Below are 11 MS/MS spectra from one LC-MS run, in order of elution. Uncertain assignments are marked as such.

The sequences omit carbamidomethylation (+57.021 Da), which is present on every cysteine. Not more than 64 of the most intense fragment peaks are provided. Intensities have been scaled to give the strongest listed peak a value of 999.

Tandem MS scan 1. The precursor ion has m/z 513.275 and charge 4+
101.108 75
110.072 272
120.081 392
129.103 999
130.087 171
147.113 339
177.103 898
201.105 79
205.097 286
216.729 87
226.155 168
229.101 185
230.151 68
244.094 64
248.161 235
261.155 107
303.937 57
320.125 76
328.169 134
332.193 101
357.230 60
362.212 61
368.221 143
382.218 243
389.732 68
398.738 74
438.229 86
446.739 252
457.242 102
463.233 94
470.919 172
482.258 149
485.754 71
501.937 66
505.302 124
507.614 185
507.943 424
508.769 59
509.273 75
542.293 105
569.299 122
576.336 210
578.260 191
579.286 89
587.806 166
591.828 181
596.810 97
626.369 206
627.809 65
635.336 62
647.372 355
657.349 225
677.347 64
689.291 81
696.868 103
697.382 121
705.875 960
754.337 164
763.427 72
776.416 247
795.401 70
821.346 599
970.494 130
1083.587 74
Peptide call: SRIPDKVFQPKPEDHEK 90%
Theoretical neutral mass: 2049.0643 Da
Protein's organism: Mus musculus
Neutral mass: 2049.071 Da
Order not fixed by the main ion series: S1-I3, P4-D5, F8-K11, P12-E16
Peak labels:
101.108 75 imm K
110.072 272 imm H
120.081 392 imm F
129.103 999 y1-H2O
130.087 171 y1-NH3
147.113 339 y1
177.103 898 ?
201.105 79 ?
205.097 286 ?
216.729 87 ?
226.155 168 ?
229.101 185 ?
230.151 68 ?
244.094 64 ?
248.161 235 ?
261.155 107 ?
303.937 57 ?
320.125 76 ?
328.169 134 ?
332.193 101 ?
357.230 60 b3
362.212 61 ?
368.221 143 ?
382.218 243 ?
389.732 68 b7-H2O^2+
398.738 74 b7^2+
438.229 86 ?
446.739 252 ?
457.242 102 ?
463.233 94 ?
470.919 172 ?
482.258 149 ?
485.754 71 ?
501.937 66 ?
505.302 124 ?
507.614 185 ?
507.943 424 ?
508.769 59 precursor-H2O^4+
509.273 75 ?
542.293 105 ?
569.299 122 b5
576.336 210 ?
578.260 191 ?
579.286 89 ?
587.806 166 ?
591.828 181 ?
596.810 97 ?
626.369 206 ?
627.809 65 y10^2+
635.336 62 b16^3+
647.372 355 ?
657.349 225 ?
677.347 64 y11^2+
689.291 81 ?
696.868 103 ?
697.382 121 ?
705.875 960 ?
754.337 164 y6
763.427 72 ?
776.416 247 ?
795.401 70 ?
821.346 599 ?
970.494 130 ?
1083.587 74 ?
Likely interfering peptide: KPMVLGHEAAGTVTK, charge 3, m/z 513.62; its peaks: b2 226.155, y2 248.161, y5 505.302, y6 576.336, b6 626.369, y7 647.372, b7 763.427, y8 776.416, y10 970.494, y11 1083.587

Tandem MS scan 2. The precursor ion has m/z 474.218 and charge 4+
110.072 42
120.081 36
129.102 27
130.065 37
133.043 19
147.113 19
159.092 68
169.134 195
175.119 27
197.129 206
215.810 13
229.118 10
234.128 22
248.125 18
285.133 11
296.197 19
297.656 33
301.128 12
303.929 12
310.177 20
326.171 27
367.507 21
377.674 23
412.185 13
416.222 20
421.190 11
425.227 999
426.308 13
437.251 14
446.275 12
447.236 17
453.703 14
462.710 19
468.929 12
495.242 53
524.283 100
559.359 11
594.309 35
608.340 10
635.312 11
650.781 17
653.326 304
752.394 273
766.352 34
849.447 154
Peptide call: SRNHVCSTWGDFHYK 90%
Theoretical neutral mass: 1892.8376 Da
Protein's organism: Mus musculus
Neutral mass: 1892.843 Da
Order not fixed by the main ion series: S1-H4, T8-W9, G10-D11
Peak labels:
110.072 42 imm H
120.081 36 imm F
129.102 27 y1-H2O
130.065 37 ?
133.043 19 imm C(cam)
147.113 19 y1
159.092 68 imm W
169.134 195 ?
175.119 27 ?
197.129 206 ?
215.810 13 ?
229.118 10 ?
234.128 22 ?
248.125 18 b4^2+
285.133 11 ?
296.197 19 ?
297.656 33 b5^2+
301.128 12 ?
303.929 12 ?
310.177 20 y2
326.171 27 ?
367.507 21 ?
377.674 23 b6^2+
412.185 13 b7-H2O^2+
416.222 20 ?
421.190 11 b7^2+
425.227 999 ?
426.308 13 ?
437.251 14 ?
446.275 12 ?
447.236 17 y3
453.703 14 ?
462.710 19 b8-H2O^2+
468.929 12 ?
495.242 53 b4
524.283 100 ?
559.359 11 ?
594.309 35 b5
608.340 10 ?
635.312 11 ?
650.781 17 b11^2+
653.326 304 ?
752.394 273 ?
766.352 34 y6
849.447 154 ?
Likely interfering peptide: VPVESYVR, charge 2, m/z 474.76; its peaks: y1 175.119, b2 197.129, b3 296.197, y3 437.251, y4 524.283, y5 653.326, y6 752.394, y7 849.447

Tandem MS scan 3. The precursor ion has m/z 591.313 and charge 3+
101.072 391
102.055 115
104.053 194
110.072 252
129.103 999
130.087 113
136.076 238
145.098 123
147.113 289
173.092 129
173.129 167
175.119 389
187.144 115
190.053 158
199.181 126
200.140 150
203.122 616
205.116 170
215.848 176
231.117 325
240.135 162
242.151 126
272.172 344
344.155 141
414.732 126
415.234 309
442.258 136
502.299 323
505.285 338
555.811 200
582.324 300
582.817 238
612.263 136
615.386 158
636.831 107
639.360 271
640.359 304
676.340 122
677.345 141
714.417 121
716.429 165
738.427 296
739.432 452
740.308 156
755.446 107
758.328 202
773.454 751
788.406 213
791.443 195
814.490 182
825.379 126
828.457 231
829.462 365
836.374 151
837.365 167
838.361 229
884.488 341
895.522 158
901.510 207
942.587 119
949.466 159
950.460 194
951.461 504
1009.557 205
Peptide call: EKDEQQLQGTINQLK 99%
Theoretical neutral mass: 1770.9112 Da
Protein's organism: Mus musculus
Neutral mass: 1770.917 Da
Order not fixed by the main ion series: E1-Q6, N12-L14
Peak labels:
101.072 391 imm Q
102.055 115 a1
104.053 194 ?
110.072 252 ?
129.103 999 y1-H2O
130.087 113 y1-NH3
136.076 238 ?
145.098 123 ?
147.113 289 y1
173.092 129 ?
173.129 167 ?
175.119 389 ?
187.144 115 ?
190.053 158 ?
199.181 126 ?
200.140 150 ?
203.122 616 ?
205.116 170 ?
215.848 176 ?
231.117 325 ?
240.135 162 b2-H2O
242.151 126 ?
272.172 344 ?
344.155 141 ?
414.732 126 ?
415.234 309 ?
442.258 136 y8-H2O^2+
502.299 323 y4
505.285 338 ?
555.811 200 ?
582.324 300 ?
582.817 238 ?
612.263 136 b5-H2O
615.386 158 y5
636.831 107 ?
639.360 271 ?
640.359 304 ?
676.340 122 ?
677.345 141 ?
714.417 121 ?
716.429 165 y6
738.427 296 ?
739.432 452 ?
740.308 156 ?
755.446 107 y7-H2O
758.328 202 b6
773.454 751 y7
788.406 213 ?
791.443 195 ?
814.490 182 ?
825.379 126 ?
828.457 231 ?
829.462 365 ?
836.374 151 ?
837.365 167 ?
838.361 229 ?
884.488 341 y8-NH3
895.522 158 ?
901.510 207 y8
942.587 119 ?
949.466 159 ?
950.460 194 ?
951.461 504 ?
1009.557 205 ?

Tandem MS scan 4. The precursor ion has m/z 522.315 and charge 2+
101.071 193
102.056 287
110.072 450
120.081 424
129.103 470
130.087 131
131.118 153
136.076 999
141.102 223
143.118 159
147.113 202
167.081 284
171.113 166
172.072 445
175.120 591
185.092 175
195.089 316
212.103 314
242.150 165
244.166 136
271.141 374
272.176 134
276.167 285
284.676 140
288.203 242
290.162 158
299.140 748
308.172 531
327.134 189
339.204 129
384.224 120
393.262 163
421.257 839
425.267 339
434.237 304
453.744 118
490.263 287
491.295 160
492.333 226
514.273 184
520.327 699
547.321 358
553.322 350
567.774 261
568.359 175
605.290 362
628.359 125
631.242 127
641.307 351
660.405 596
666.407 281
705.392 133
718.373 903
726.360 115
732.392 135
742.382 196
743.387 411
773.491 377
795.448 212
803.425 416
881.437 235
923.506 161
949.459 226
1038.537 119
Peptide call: GNVILIGTTR 99%
Theoretical neutral mass: 1042.6135 Da
Protein's organism: Mus musculus
Neutral mass: 1042.615 Da
Order not fixed by the main ion series: G1-N2, G7-T8
Peak labels:
101.071 193 ?
102.056 287 ?
110.072 450 ?
120.081 424 ?
129.103 470 ?
130.087 131 ?
131.118 153 ?
136.076 999 ?
141.102 223 ?
143.118 159 ?
147.113 202 ?
167.081 284 ?
171.113 166 ?
172.072 445 b2
175.120 591 y1
185.092 175 ?
195.089 316 ?
212.103 314 ?
242.150 165 ?
244.166 136 ?
271.141 374 b3
272.176 134 ?
276.167 285 y2
284.676 140 ?
288.203 242 ?
290.162 158 ?
299.140 748 ?
308.172 531 ?
327.134 189 ?
339.204 129 ?
384.224 120 b4
393.262 163 ?
421.257 839 ?
425.267 339 ?
434.237 304 y4
453.744 118 ?
490.263 287 ?
491.295 160 ?
492.333 226 ?
514.273 184 ?
520.327 699 ?
547.321 358 y5
553.322 350 ?
567.774 261 ?
568.359 175 ?
605.290 362 ?
628.359 125 ?
631.242 127 ?
641.307 351 ?
660.405 596 y6
666.407 281 ?
705.392 133 ?
718.373 903 ?
726.360 115 ?
732.392 135 ?
742.382 196 ?
743.387 411 ?
773.491 377 y7
795.448 212 ?
803.425 416 ?
881.437 235 ?
923.506 161 ?
949.459 226 ?
1038.537 119 ?
Likely interfering peptide: HGLLVPNNTTDQELQHIR, charge 4, m/z 522.03; its peaks: b2 195.089, y2 288.203, b3 308.172, b4 421.257, b5 520.327, y4 553.322, y5 666.407, y6 795.448, y7 923.506, y8 1038.537

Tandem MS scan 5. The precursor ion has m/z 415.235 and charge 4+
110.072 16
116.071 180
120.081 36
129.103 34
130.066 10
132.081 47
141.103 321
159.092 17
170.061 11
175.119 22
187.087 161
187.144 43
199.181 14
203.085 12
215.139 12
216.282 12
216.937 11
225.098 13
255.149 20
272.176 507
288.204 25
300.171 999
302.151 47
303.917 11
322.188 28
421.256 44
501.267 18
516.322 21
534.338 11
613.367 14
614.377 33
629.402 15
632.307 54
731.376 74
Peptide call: HSLFATKPGGGALVFR 90%
Theoretical neutral mass: 1656.9100 Da
Protein's organism: Mus musculus
Neutral mass: 1656.911 Da
Order not fixed by the main ion series: H1-S2, L3-A12
Peak labels:
110.072 16 imm H
116.071 180 ?
120.081 36 imm F
129.103 34 ?
130.066 10 ?
132.081 47 ?
141.103 321 ?
159.092 17 ?
170.061 11 ?
175.119 22 y1
187.087 161 ?
187.144 43 ?
199.181 14 ?
203.085 12 ?
215.139 12 ?
216.282 12 ?
216.937 11 ?
225.098 13 b2
255.149 20 ?
272.176 507 ?
288.204 25 ?
300.171 999 ?
302.151 47 ?
303.917 11 ?
322.188 28 y2
421.256 44 y3
501.267 18 ?
516.322 21 ?
534.338 11 y4
613.367 14 ?
614.377 33 ?
629.402 15 ?
632.307 54 ?
731.376 74 ?

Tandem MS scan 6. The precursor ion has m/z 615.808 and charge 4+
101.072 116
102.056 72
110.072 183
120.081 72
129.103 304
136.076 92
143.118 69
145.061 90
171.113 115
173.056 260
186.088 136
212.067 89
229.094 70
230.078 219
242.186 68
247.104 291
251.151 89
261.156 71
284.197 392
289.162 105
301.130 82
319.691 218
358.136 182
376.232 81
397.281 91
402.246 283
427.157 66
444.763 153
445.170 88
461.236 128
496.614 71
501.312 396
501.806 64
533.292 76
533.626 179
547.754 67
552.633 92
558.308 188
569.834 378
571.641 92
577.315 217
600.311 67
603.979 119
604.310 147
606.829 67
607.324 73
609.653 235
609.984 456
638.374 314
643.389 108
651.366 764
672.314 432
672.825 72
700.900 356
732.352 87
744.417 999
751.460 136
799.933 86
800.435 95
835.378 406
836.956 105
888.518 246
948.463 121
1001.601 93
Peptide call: KIPSLKVDCAVLDCEDGVAENK 60%
Neutral mass: 2459.203 Da
Peak labels:
101.072 116 ?
102.056 72 imm E
110.072 183 ?
120.081 72 ?
129.103 304 y1-H2O
136.076 92 ?
143.118 69 ?
145.061 90 ?
171.113 115 ?
173.056 260 ?
186.088 136 ?
212.067 89 ?
229.094 70 ?
230.078 219 ?
242.186 68 b2
247.104 291 ?
251.151 89 ?
261.156 71 y2
284.197 392 ?
289.162 105 ?
301.130 82 ?
319.691 218 ?
358.136 182 ?
376.232 81 ?
397.281 91 ?
402.246 283 ?
427.157 66 ?
444.763 153 ?
445.170 88 ?
461.236 128 y4
496.614 71 ?
501.312 396 ?
501.806 64 ?
533.292 76 ?
533.626 179 ?
547.754 67 ?
552.633 92 ?
558.308 188 ?
569.834 378 ?
571.641 92 ?
577.315 217 ?
600.311 67 ?
603.979 119 ?
604.310 147 ?
606.829 67 ?
607.324 73 ?
609.653 235 ?
609.984 456 ?
638.374 314 ?
643.389 108 ?
651.366 764 ?
672.314 432 ?
672.825 72 ?
700.900 356 ?
732.352 87 y7
744.417 999 ?
751.460 136 ?
799.933 86 ?
800.435 95 ?
835.378 406 ?
836.956 105 ?
888.518 246 ?
948.463 121 ?
1001.601 93 ?
Likely interfering peptide: GILLYGPPGCGK, charge 2, m/z 616.33; its peaks: b2 171.113, b3 284.197, b4 397.281, y7 672.314, y8 835.378, y9 948.463

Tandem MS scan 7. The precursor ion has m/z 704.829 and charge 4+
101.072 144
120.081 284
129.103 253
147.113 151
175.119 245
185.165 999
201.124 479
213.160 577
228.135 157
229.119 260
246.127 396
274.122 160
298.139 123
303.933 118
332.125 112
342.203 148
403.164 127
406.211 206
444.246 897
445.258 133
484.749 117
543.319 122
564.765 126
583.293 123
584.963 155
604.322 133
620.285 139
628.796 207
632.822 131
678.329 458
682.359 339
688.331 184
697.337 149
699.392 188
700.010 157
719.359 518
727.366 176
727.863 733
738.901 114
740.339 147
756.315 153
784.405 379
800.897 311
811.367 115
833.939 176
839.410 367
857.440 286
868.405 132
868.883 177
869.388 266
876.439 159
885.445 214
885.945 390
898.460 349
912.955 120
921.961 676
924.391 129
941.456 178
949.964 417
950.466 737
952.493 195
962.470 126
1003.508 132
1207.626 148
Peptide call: DLLTHCVIQDDLDKDCSNMVPAEK 90%
Theoretical neutral mass: 2815.2827 Da
Protein's organism: Mus musculus
Neutral mass: 2815.287 Da
Order not fixed by the main ion series: D1-L2, T4-C6, D11-M19, P21-E23
Peak labels:
101.072 144 imm Q
120.081 284 ?
129.103 253 y1-H2O
147.113 151 y1
175.119 245 ?
185.165 999 ?
201.124 479 a2
213.160 577 ?
228.135 157 ?
229.119 260 b2
246.127 396 ?
274.122 160 ?
298.139 123 ?
303.933 118 ?
332.125 112 ?
342.203 148 b3
403.164 127 ?
406.211 206 ?
444.246 897 y4
445.258 133 ?
484.749 117 ?
543.319 122 y5
564.765 126 ?
583.293 123 ?
584.963 155 ?
604.322 133 ?
620.285 139 ?
628.796 207 ?
632.822 131 ?
678.329 458 ?
682.359 339 ?
688.331 184 ?
697.337 149 ?
699.392 188 ?
700.010 157 ?
719.359 518 ?
727.366 176 ?
727.863 733 ?
738.901 114 ?
740.339 147 b6
756.315 153 ?
784.405 379 ?
800.897 311 ?
811.367 115 y14^2+
833.939 176 ?
839.410 367 b7
857.440 286 ?
868.405 132 ?
868.883 177 y15^2+
869.388 266 y15^2+ iso1
876.439 159 ?
885.445 214 ?
885.945 390 ?
898.460 349 ?
912.955 120 ?
921.961 676 ?
924.391 129 y16-NH3^2+
941.456 178 ?
949.964 417 ?
950.466 737 ?
952.493 195 b8
962.470 126 ?
1003.508 132 ?
1207.626 148 ?

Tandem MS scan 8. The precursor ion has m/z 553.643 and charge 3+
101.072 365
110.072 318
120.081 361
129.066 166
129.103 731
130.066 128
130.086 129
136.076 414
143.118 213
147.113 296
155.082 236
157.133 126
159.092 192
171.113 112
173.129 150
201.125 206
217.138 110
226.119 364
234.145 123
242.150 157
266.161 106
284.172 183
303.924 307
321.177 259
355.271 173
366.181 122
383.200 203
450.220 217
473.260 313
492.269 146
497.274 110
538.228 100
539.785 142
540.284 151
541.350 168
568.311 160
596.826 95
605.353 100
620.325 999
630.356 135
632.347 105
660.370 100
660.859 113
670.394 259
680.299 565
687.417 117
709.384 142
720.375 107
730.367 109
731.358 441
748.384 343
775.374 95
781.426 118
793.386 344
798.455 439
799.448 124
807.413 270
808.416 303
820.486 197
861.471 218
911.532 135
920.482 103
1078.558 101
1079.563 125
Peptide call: KLLWEQLQGLESSK 99%
Theoretical neutral mass: 1657.9039 Da
Protein's organism: Mus musculus
Neutral mass: 1657.907 Da
Order not fixed by the main ion series: K1-L3, G9-L10
Peak labels:
101.072 365 imm Q
110.072 318 ?
120.081 361 ?
129.066 166 ?
129.103 731 y1-H2O
130.066 128 ?
130.086 129 y1-NH3
136.076 414 ?
143.118 213 ?
147.113 296 y1
155.082 236 ?
157.133 126 ?
159.092 192 imm W
171.113 112 ?
173.129 150 ?
201.125 206 ?
217.138 110 ?
226.119 364 ?
234.145 123 y2
242.150 157 ?
266.161 106 ?
284.172 183 ?
303.924 307 ?
321.177 259 y3
355.271 173 b3
366.181 122 y7-NH3^2+
383.200 203 ?
450.220 217 y4
473.260 313 ?
492.269 146 ?
497.274 110 ?
538.228 100 ?
539.785 142 ?
540.284 151 ?
541.350 168 b4
568.311 160 ?
596.826 95 ?
605.353 100 b10^2+
620.325 999 y6
630.356 135 ?
632.347 105 ?
660.370 100 ?
660.859 113 ?
670.394 259 b5
680.299 565 ?
687.417 117 ?
709.384 142 ?
720.375 107 ?
730.367 109 y7-H2O
731.358 441 y7-NH3
748.384 343 y7
775.374 95 ?
781.426 118 b6-NH3
793.386 344 ?
798.455 439 b6
799.448 124 ?
807.413 270 ?
808.416 303 ?
820.486 197 ?
861.471 218 y8
911.532 135 b7
920.482 103 ?
1078.558 101 ?
1079.563 125 ?

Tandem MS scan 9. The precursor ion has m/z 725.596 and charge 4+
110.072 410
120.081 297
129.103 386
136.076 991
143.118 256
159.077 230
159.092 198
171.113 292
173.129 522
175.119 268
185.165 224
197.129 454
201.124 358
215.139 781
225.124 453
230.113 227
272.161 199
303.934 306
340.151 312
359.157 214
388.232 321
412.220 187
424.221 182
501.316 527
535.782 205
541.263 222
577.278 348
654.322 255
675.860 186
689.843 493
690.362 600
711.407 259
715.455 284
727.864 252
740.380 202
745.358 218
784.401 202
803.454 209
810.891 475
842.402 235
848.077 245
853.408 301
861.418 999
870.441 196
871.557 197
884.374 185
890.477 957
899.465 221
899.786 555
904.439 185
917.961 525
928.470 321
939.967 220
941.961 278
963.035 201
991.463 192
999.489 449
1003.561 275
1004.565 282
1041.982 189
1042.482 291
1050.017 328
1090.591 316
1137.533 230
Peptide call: ELDPTNMTYITNQAAVHFEKGDYNK 90%
Theoretical neutral mass: 2898.3494 Da
Protein's organism: Mus musculus
Neutral mass: 2898.355 Da
Order not fixed by the main ion series: E1-D3, P4-M7, N12-Q13, A15-V16, H17-F18, E19-D22, Y23-K25
Peak labels:
110.072 410 imm H
120.081 297 imm F
129.103 386 y1-H2O
136.076 991 imm Y
143.118 256 ?
159.077 230 ?
159.092 198 ?
171.113 292 ?
173.129 522 ?
175.119 268 ?
185.165 224 ?
197.129 454 ?
201.124 358 ?
215.139 781 a2
225.124 453 b2-H2O
230.113 227 ?
272.161 199 ?
303.934 306 ?
340.151 312 b3-H2O
359.157 214 ?
388.232 321 ?
412.220 187 ?
424.221 182 y3
501.316 527 ?
535.782 205 ?
541.263 222 ?
577.278 348 ?
654.322 255 y11^2+
675.860 186 ?
689.843 493 y12^2+
690.362 600 ?
711.407 259 ?
715.455 284 ?
727.864 252 ?
740.380 202 ?
745.358 218 y13-NH3^2+
784.401 202 ?
803.454 209 ?
810.891 475 y14^2+
842.402 235 ?
848.077 245 y22^3+
853.408 301 y7
861.418 999 y15^2+
870.441 196 ?
871.557 197 ?
884.374 185 b8-H2O
890.477 957 ?
899.465 221 ?
899.786 555 ?
904.439 185 ?
917.961 525 y16^2+
928.470 321 ?
939.967 220 ?
941.961 278 ?
963.035 201 ?
991.463 192 ?
999.489 449 y17^2+
1003.561 275 ?
1004.565 282 ?
1041.982 189 ?
1042.482 291 ?
1050.017 328 y18^2+
1090.591 316 ?
1137.533 230 y9

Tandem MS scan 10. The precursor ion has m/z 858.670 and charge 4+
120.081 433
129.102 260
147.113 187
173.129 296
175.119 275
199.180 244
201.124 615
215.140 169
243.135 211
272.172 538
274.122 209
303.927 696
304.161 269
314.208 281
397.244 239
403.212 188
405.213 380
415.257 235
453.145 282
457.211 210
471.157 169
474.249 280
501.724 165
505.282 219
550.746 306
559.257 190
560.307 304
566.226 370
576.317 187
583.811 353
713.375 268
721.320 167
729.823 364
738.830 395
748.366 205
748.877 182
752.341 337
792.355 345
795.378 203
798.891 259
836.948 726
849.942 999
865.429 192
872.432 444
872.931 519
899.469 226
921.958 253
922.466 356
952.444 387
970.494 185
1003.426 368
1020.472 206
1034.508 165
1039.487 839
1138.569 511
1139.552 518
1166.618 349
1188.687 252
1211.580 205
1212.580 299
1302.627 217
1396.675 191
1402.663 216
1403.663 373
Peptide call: QAGPSAHQENPMLDLVFTVDDPVAWHAMNLK 90%
Theoretical neutral mass: 3430.6438 Da
Protein's organism: Mus musculus
Neutral mass: 3430.651 Da
Order not fixed by the main ion series: Q1-P11, M12-D14, P22-V23, M28-L30
Peak labels:
120.081 433 imm F
129.102 260 y1-H2O
147.113 187 y1
173.129 296 ?
175.119 275 ?
199.180 244 ?
201.124 615 ?
215.140 169 ?
243.135 211 ?
272.172 538 ?
274.122 209 ?
303.927 696 ?
304.161 269 ?
314.208 281 ?
397.244 239 ?
403.212 188 ?
405.213 380 ?
415.257 235 ?
453.145 282 ?
457.211 210 internal-PMLD
471.157 169 ?
474.249 280 ?
501.724 165 b10-H2O^2+
505.282 219 y4
550.746 306 b11-NH3^2+
559.257 190 b11^2+
560.307 304 ?
566.226 370 ?
576.317 187 y5
583.811 353 y10^2+
713.375 268 y6
721.320 167 ?
729.823 364 b14-H2O^2+
738.830 395 b14^2+
748.366 205 y13^2+
748.877 182 ?
752.341 337 ?
792.355 345 ?
795.378 203 b15^2+
798.891 259 y14^2+
836.948 726 ?
849.942 999 ?
865.429 192 ?
872.432 444 y15^2+
872.931 519 y15^2+ iso1
899.469 226 y7
921.958 253 y16^2+
922.466 356 y16^2+ iso1
952.444 387 ?
970.494 185 y8
1003.426 368 b10-NH3
1020.472 206 ?
1034.508 165 ?
1039.487 839 ?
1138.569 511 ?
1139.552 518 ?
1166.618 349 y10
1188.687 252 ?
1211.580 205 ?
1212.580 299 ?
1302.627 217 ?
1396.675 191 y12
1402.663 216 ?
1403.663 373 ?

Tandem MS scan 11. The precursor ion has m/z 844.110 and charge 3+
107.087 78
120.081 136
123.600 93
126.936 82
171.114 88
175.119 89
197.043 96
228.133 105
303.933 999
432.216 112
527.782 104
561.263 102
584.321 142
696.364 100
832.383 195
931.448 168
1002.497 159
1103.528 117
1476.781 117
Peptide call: NLDKDVLQQLFLTAVAEAEEQR 90%
Theoretical neutral mass: 2529.3075 Da
Protein's organism: Mus musculus
Neutral mass: 2529.308 Da
Order not fixed by the main ion series: N1-L2, D3-Q9, F11-L12, A16-A18, E20-Q21
Peak labels:
107.087 78 ?
120.081 136 imm F
123.600 93 ?
126.936 82 ?
171.114 88 internal-AV
175.119 89 y1
197.043 96 ?
228.133 105 b2
303.933 999 ?
432.216 112 y3
527.782 104 b9^2+
561.263 102 y4
584.321 142 b10^2+
696.364 100 ?
832.383 195 y7
931.448 168 y8
1002.497 159 y9
1103.528 117 y10
1476.781 117 y13

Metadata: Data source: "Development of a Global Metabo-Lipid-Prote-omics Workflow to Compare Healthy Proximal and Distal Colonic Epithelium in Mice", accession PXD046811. The sample was obtained from Mus musculus. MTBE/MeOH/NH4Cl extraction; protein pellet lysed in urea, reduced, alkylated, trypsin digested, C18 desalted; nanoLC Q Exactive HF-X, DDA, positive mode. Conditions of this sample: genotype: wild type; health: healthy. Digest: trypsin. Precursors were fragmented using HCD; instrument: Q Exactive HF-X.